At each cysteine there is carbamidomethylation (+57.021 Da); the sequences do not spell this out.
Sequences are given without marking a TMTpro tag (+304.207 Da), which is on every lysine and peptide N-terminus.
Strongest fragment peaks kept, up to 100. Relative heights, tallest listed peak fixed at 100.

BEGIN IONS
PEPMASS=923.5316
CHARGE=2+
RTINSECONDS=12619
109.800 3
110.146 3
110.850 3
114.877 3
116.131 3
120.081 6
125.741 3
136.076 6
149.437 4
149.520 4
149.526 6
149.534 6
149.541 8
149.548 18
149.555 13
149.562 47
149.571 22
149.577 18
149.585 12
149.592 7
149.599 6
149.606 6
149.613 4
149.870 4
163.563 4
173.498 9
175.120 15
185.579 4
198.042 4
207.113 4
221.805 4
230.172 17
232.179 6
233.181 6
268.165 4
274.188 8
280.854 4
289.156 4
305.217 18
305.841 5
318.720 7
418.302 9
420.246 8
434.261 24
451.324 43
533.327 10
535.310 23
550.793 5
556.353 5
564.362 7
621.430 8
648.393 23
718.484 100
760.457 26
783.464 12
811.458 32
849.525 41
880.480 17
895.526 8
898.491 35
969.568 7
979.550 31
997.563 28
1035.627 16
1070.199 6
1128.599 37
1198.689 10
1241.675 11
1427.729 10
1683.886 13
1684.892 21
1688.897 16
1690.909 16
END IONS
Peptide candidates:
1) ETLYSVMPGLK - high
Mods: only the fixed ones
Explained intensity: 52%
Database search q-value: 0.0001
Order taken from the database: G9-L10
Fragment ions: y4 718.484, y1 451.324, y5 849.525, b7 1128.599, b5 898.491, b4 811.458, b6-H2O 979.550, b6 997.563, b1 434.261, b3 648.393, b2 535.310, intact tag 305.217, b5-H2O 880.480, y7 1035.627, a4 783.464, y8 1198.689, y3 621.430, a6 969.568, immonium Y 136.076, internal PGL 268.165

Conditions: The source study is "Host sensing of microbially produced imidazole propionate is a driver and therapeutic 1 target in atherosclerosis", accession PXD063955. Sample origin: Mus musculus. The digesting enzyme was trypsin. Acquired on Orbitrap Fusion with HCD.